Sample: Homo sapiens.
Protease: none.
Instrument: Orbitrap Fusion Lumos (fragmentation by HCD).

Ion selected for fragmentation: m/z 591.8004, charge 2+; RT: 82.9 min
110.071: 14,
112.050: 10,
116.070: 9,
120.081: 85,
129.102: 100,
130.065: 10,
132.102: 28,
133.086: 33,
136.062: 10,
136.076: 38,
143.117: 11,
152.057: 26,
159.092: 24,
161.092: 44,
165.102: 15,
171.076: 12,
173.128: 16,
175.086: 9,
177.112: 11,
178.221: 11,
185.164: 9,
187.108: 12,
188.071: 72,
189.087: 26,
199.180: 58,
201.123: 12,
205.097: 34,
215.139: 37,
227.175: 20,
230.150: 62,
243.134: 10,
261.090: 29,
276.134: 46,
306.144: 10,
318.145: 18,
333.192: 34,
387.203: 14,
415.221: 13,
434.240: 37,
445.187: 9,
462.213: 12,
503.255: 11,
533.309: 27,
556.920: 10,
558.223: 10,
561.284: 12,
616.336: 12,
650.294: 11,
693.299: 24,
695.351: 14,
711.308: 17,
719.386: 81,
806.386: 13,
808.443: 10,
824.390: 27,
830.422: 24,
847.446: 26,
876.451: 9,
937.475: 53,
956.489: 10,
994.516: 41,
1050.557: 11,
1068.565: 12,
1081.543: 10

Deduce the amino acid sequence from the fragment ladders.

At charge 2+, a precursor m/z of 591.8004 gives a neutral mass of 1181.586 Da.

Series: y; read from: C-terminus; start: water plus a proton (19.018):
y1 205.097: +186.079 = W
y2 333.192: +128.095 = K
y3 434.240: +101.048 = T
y4 533.309: +99.069 = V
y5 719.386: +186.077 = W
y6 847.446: +128.060 = Q
y7 994.516: +147.070 = F
y8 1081.543: +87.027 = S
End of the y ladder to MH+: 101.05 = T

Take a proton (1.007) as the start and read the b series from the N-terminus:
b2 189.087: +188.080 = a gap, perhaps G + M, or S + T
b 650.294: +461.207 = residues not identified by this step

The spectrum is assigned to TSFQWVTKW, calculated mass 1181.587 Da.

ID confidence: 99%
What each peak is:
y1 +W: 205.097
y2 +K: 333.192
y3 +T: 434.240
y4 +V: 533.309
y5 +W: 719.386
y6 +Q: 847.446
y7 +F: 994.516
y8 +S: 1081.543
b2 +TS: 189.087
b5 +FQW: 650.294
y6-NH3: 830.422
y6-H2O^2: 415.221
b2-H2O: 171.076
b3-H2O: 318.145
a2: 161.092
internal WVT: 387.203
internal FQW: 462.213
internal FQWV: 561.284
imm F: 120.081
imm W: 159.092